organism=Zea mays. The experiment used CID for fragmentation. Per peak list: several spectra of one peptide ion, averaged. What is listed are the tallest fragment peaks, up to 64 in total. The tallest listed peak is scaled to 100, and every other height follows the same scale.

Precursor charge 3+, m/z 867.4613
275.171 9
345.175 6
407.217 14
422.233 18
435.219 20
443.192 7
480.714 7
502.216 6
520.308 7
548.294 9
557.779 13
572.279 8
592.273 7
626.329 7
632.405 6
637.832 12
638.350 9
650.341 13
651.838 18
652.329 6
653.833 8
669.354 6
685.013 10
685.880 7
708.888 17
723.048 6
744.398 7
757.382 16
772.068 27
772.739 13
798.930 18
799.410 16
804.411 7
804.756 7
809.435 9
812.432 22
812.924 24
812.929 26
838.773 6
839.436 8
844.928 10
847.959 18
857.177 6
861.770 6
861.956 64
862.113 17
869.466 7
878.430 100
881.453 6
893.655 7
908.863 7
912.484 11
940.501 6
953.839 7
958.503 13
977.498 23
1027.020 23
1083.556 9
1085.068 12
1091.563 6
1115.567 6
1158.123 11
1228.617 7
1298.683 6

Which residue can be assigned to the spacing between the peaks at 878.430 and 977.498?
Spacing 99.068 -> valine (V), residue mass 99.068.

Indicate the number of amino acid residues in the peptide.
22 residues long.

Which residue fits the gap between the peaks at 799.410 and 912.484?
A gap of 113.074 fits leucine or isoleucine (L/I), residue mass 113.084.

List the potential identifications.
SSIFIHNIYNLLAHVPLMDFQK
How sure: high

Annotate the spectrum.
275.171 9 y2
345.175 6 ?
407.217 14 a4
422.233 18 y3
435.219 20 b4
443.192 7 ?
480.714 7 ?
502.216 6 ?
520.308 7 a5
548.294 9 b5
557.779 13 y9(2+)
572.279 8 ?
592.273 7 ?
626.329 7 ?
632.405 6 ?
637.832 12 ?
638.350 9 ?
650.341 13 ?
651.838 18 b11(2+)
652.329 6 b11(2+) 13C
653.833 8 ?
669.354 6 ?
685.013 10 ?
685.880 7 ?
708.888 17 ?
723.048 6 ?
744.398 7 ?
757.382 16 ?
772.068 27 ?
772.739 13 ?
798.930 18 ?
799.410 16 b7
804.411 7 ?
804.756 7 ?
809.435 9 y20(3+)
812.432 22 b14(2+)
812.924 24 b14(2+) 13C
812.929 26 b14(2+) 13C
838.773 6 ?
839.436 8 ?
844.928 10 y14(2+)
847.959 18 ?
857.177 6 ?
861.770 6 precursor-NH3(3+)
861.956 64 b15(2+)
862.113 17 precursor-NH3(3+) 13C
869.466 7 ?
878.430 100 y7
881.453 6 ?
893.655 7 ?
908.863 7 ?
912.484 11 b8
940.501 6 ?
953.839 7 ?
958.503 13 y16(2+)
977.498 23 y8
1027.020 23 y17(2+)
1083.556 9 y18(2+)
1085.068 12 ?
1091.563 6 ?
1115.567 6 ?
1158.123 11 ?
1228.617 7 ?
1298.683 6 y11